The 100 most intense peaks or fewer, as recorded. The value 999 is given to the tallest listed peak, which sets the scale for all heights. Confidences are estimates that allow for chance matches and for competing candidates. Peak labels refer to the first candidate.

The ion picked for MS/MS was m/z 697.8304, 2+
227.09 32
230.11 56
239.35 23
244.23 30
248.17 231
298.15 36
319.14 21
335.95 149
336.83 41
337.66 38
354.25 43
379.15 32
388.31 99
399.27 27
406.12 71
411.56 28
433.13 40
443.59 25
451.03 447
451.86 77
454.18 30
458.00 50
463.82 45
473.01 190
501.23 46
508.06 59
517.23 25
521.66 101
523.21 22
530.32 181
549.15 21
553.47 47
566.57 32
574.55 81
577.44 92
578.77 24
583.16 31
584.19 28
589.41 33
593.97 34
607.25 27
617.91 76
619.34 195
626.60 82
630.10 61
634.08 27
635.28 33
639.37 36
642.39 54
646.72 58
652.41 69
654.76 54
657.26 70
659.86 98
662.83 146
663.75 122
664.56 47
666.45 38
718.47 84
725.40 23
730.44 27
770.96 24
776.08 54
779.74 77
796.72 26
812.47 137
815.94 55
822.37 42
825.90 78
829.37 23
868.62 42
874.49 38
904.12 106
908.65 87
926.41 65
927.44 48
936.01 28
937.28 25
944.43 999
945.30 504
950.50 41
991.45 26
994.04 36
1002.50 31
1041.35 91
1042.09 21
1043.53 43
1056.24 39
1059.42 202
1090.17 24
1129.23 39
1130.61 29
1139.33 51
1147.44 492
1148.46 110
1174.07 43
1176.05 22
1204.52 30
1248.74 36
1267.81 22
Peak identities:
- y2, 248.17
- y5, 619.34
- y6, 718.47
- y8, 944.43
- y8++, 473.01
- y9, 1059.42
- b2, 335.95
- b3, 451.03
- b7, 904.12
- b9, 1147.44
- y2-H2O, 230.11
- y7-H2O, 829.37
- y8-H2O, 926.41
- y9-H2O, 1041.35
- b3-H2O, 433.13
- y9++ or b4-H2O, 530.32
- b3 13C, 451.86
- y8 13C, 945.30
- b9 13C, 1148.46
Sequence: [+57.0215]-YDDPEVQKDTK
P(correct): 0.85
Chemical formula: C59H91N15O24; Error: +7.2 ppm; Bond coverage: 6 of 10; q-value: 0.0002; Protein's organism: Mus musculus; Stretches of unproven order: Y1-D2, P4-E5, K8-D9, T10-K11

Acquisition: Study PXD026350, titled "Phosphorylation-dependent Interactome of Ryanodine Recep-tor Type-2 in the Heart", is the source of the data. The sample was taken from Mus musculus. Experimental condition: material: heart ventricle lysate. Protein digestion was performed with trypsin. Which instrument and fragmentation? LTQ Orbitrap Discovery and CID. Fragment masses are of low resolution, good to about 0.5 m/z.